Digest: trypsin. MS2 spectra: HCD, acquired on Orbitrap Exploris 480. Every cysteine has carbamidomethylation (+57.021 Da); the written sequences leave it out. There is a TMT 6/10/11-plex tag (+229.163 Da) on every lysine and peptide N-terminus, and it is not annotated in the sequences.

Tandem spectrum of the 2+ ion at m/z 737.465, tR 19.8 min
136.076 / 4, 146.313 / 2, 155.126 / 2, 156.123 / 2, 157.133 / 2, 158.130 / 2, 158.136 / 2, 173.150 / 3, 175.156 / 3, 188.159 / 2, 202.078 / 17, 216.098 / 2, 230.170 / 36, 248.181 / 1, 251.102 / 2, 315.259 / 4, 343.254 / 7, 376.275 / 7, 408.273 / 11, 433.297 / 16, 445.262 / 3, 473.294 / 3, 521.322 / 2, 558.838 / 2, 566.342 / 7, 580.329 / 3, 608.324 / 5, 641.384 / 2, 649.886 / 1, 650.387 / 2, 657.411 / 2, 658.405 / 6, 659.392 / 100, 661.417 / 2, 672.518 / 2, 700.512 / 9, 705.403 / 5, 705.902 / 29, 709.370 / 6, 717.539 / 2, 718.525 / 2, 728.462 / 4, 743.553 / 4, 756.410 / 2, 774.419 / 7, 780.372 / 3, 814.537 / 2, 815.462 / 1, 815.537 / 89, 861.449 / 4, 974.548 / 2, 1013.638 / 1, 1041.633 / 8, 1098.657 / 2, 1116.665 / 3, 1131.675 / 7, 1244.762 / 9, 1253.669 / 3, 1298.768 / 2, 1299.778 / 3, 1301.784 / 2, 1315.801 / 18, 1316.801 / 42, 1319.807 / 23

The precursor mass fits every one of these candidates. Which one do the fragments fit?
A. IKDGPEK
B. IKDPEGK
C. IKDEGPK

B

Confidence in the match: 95%
Peak annotations:
| m/z | ion |
|---|---|
| 230.170 | tag ion |
| 315.259 | a1 |
| 343.254 | b1 |
| 376.275 | y1 |
| 433.297 | y2 |
| 473.294 | internal KD |
| 521.322 | b5^2+ |
| 566.342 | y6^2+ |
| 641.384 | y4-H2O |
| 659.392 | y4 |
| 672.518 | a2 |
| 700.512 | b2 |
| 728.462 | prec-H2O^2+ |
| 756.410 | y5-H2O |
| 774.419 | y5 |
| 815.537 | b3 |
| 1013.638 | a5 |
| 1041.633 | b5 |
| 1098.657 | b6 |
| 1131.675 | y6 |